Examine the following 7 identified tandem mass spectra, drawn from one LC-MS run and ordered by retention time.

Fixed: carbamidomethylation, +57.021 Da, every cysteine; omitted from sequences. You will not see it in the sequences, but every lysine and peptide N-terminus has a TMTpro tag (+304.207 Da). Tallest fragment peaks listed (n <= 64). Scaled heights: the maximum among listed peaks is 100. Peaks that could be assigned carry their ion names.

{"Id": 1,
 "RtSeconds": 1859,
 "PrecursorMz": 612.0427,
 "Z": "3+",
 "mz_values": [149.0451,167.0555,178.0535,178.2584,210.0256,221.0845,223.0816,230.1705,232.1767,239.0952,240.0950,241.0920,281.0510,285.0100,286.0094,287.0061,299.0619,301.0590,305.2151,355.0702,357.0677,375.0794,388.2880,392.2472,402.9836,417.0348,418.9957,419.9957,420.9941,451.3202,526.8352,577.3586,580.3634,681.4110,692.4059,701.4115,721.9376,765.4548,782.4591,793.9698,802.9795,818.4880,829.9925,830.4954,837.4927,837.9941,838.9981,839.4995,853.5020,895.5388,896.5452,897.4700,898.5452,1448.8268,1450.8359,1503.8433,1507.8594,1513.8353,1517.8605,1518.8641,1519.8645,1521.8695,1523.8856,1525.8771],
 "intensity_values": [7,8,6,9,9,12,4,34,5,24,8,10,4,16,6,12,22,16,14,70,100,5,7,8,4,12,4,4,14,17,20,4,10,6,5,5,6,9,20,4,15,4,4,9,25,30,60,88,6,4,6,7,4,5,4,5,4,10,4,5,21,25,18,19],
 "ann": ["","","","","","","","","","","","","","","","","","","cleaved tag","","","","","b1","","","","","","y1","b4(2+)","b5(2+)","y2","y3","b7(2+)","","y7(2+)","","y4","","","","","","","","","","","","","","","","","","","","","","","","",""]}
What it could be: {"SLKDTTEK": "90%"}
Theoretical neutral mass: 1833.1029 Da | Backbone bonds with an ion: 5 of 7 | Order not fixed by the main ion series: L2-D4

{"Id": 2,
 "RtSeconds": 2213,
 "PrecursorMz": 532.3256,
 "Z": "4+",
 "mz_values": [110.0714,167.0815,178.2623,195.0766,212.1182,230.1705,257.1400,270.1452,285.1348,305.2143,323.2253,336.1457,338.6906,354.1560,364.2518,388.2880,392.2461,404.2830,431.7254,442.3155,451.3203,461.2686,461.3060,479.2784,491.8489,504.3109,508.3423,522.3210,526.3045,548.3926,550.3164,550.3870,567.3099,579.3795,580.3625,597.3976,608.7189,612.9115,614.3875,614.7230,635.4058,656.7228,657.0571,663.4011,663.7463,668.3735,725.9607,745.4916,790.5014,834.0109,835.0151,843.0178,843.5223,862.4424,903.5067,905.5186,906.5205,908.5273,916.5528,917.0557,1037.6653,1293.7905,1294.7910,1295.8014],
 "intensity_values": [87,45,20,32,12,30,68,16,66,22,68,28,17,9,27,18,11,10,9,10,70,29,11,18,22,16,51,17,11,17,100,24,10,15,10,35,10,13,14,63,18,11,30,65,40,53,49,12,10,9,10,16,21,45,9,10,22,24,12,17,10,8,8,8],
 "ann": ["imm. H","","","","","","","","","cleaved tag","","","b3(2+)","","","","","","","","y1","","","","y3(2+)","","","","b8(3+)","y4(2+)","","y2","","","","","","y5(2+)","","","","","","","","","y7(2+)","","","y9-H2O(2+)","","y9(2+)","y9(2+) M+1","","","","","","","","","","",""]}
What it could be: {"HFSPEELKVK": "99%"}
Theoretical neutral mass: 2125.2717 Da | Backbone bonds with an ion: 7 of 9 | Order not fixed by the main ion series: F2-S3, P4-E5

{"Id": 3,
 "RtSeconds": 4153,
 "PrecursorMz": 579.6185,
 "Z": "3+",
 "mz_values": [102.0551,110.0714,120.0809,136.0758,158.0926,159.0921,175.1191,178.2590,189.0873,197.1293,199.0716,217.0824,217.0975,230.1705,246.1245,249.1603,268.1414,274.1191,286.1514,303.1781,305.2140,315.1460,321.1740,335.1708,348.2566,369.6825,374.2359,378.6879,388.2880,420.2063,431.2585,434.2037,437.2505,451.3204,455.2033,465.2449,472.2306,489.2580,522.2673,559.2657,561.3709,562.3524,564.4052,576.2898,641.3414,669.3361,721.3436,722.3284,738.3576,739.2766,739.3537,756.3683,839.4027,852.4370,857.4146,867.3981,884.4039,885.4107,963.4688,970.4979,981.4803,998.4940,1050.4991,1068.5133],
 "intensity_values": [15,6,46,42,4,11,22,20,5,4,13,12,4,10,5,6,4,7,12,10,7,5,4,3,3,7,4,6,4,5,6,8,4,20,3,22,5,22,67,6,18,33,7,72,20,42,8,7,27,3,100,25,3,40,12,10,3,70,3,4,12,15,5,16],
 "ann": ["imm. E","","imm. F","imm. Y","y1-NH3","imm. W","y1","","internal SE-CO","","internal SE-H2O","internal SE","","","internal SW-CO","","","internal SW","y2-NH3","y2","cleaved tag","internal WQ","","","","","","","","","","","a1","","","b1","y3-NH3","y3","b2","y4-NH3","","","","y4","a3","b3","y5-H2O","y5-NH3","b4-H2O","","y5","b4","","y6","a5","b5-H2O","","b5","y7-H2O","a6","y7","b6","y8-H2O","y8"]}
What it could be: {"CGFSELYSWQR": "99%"}
Theoretical neutral mass: 1735.8313 Da | Backbone bonds with an ion: 10 of 10 | Order not fixed by the main ion series: none

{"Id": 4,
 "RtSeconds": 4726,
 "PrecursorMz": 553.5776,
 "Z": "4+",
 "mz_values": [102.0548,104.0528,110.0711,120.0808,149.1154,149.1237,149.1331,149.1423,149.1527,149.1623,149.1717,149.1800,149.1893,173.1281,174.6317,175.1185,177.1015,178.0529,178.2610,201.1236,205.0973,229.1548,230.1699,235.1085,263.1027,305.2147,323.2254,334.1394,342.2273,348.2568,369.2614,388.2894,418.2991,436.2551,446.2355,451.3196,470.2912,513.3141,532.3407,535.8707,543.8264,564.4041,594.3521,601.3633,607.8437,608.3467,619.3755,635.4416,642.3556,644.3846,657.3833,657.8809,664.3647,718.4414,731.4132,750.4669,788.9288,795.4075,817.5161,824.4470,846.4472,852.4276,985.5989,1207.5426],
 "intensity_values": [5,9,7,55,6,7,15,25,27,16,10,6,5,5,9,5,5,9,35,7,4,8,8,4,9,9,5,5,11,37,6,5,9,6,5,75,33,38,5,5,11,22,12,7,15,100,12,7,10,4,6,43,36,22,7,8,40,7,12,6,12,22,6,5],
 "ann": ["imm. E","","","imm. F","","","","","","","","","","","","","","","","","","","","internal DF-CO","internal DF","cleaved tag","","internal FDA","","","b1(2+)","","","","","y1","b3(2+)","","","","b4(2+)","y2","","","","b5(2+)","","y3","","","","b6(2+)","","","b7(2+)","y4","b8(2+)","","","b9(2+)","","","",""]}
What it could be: {"KSDFEVFDALK": "99%"}
Theoretical neutral mass: 2210.2769 Da | Backbone bonds with an ion: 9 of 10 | Order not fixed by the main ion series: S2-D3

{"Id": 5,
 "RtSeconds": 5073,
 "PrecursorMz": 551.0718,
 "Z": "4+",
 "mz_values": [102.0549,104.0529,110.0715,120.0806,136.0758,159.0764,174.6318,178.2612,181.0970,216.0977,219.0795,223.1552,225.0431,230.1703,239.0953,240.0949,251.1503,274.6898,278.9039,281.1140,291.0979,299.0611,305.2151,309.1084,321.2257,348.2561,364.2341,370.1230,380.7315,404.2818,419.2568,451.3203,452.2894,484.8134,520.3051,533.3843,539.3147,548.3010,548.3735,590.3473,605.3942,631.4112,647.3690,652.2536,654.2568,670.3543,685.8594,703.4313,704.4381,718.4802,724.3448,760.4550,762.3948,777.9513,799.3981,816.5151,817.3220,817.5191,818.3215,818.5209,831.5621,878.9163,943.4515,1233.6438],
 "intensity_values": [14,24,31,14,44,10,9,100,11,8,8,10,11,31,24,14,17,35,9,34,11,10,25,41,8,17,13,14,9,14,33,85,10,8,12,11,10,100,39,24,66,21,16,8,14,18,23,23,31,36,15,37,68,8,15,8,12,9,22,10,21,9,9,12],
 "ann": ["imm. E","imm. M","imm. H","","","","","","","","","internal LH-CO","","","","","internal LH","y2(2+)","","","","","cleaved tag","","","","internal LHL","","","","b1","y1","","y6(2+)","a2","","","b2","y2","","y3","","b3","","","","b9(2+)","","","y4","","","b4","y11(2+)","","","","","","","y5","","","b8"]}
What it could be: {"NEVDMQVLHLLGPK": "99%"}
Theoretical neutral mass: 2200.2535 Da | Backbone bonds with an ion: 10 of 13 | Order not fixed by the main ion series: M5-L8

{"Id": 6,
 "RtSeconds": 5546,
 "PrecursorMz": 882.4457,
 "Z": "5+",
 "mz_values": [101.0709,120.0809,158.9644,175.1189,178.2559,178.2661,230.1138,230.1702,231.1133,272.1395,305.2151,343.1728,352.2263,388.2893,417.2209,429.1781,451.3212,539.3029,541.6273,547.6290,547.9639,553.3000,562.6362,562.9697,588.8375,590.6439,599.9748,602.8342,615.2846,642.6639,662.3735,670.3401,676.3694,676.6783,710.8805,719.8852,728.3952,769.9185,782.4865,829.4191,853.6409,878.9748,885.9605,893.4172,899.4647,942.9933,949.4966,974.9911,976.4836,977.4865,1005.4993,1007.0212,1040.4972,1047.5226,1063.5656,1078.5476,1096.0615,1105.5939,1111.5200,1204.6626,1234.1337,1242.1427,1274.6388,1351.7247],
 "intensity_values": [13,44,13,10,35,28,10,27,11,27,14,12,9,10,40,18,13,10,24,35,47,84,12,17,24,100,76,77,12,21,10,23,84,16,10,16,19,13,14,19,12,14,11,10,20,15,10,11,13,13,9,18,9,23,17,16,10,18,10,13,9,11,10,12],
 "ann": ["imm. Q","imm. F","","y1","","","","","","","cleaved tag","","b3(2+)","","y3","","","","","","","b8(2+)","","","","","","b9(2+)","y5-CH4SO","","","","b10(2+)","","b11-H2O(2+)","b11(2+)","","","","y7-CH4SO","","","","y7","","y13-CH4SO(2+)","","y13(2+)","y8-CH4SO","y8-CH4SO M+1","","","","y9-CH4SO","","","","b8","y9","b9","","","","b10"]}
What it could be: {"RIEGGSSNVFSM(+15.99)FEQTQIQEFKEAFTIM(+15.99)DQNR": "90%"}
Theoretical neutral mass: 4407.1761 Da | Backbone bonds with an ion: 10 of 31 | Order not fixed by the main ion series: R1-E3, G4-N8, M12-Q19, E20-E23, A24-F25, T26-D29, Q30-N31

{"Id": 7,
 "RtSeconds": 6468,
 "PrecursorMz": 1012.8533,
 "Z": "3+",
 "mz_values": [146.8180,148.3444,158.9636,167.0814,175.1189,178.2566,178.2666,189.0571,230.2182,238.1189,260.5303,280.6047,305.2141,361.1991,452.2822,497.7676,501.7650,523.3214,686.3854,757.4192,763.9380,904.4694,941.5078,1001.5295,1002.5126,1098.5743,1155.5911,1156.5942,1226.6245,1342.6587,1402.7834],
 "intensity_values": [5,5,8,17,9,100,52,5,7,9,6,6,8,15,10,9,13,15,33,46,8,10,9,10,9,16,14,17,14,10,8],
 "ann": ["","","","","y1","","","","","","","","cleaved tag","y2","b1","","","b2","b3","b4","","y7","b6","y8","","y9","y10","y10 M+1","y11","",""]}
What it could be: {"FAYAPSALEGSPSLDAGPPPFGLEWR": "90%"}
Theoretical neutral mass: 3035.5354 Da | Backbone bonds with an ion: 12 of 25 | Order not fixed by the main ion series: P5-S6, A7-D15, P20-E24

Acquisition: The sample is from Mus musculus. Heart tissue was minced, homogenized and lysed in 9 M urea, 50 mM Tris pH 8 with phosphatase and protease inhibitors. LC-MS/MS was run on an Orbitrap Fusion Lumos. Experimental condition: material: heart. The protein sample was treated with trypsin for digestion. Peptides were fragmented with HCD and the spectra were recorded on Orbitrap Fusion Lumos.